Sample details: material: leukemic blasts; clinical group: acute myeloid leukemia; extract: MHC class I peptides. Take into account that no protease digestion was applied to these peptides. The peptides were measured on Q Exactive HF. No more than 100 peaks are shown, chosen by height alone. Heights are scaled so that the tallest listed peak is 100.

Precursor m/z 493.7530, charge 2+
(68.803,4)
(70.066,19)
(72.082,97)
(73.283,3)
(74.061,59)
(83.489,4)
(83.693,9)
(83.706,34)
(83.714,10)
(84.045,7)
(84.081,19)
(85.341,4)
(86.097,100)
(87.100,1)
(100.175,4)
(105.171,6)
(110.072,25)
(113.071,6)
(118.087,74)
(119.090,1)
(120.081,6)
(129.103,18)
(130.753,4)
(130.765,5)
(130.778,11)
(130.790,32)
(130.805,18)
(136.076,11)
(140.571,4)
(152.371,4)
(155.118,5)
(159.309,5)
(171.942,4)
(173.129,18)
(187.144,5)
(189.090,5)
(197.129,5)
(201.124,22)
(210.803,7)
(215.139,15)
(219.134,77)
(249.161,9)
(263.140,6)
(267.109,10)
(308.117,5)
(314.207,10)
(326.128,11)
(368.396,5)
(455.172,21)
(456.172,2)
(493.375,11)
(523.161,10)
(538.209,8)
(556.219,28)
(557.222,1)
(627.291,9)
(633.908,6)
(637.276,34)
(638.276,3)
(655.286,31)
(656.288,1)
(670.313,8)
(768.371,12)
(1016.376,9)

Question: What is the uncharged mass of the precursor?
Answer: From (m/z − 1.00728) × 2 we get 985.491 Da.

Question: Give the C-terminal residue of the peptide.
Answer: Valine [V].

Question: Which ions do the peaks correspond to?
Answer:
y1 +V	118.087
y2 +T	219.134
b3 +GMH	326.128
b4 +E	455.172
b5 +T	556.219
b6 +V	655.286
b7 +L	768.371
y2-H2O	201.124
y3-H2O	314.207
b3-H2O	308.117
b5-H2O	538.209
b6-H2O	637.276
a6	627.291
int. LT-CO	187.144
int. LT-H2O	197.129
int. LT	215.139
int. HE	267.109
immonium V	72.082
immonium T	74.061
immonium E-H2O	84.045
immonium L/I	86.097
immonium H	110.072
immonium L/I 13C	87.100
y1 13C	119.090
b4 13C	456.172
b5 13C	557.222
b6-H2O 13C	638.276
b6 13C	656.288

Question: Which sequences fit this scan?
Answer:
  GMHETVLTV (confidence 0.99)

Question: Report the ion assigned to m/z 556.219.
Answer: m/z 556.219 is b5: the first 5 residues (GMHET), charge 1+.

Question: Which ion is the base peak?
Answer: The annotation at m/z 86.097 is immonium L/I, which stands for the immonium ion of leucine or isoleucine.

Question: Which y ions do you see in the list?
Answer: y1 and y2.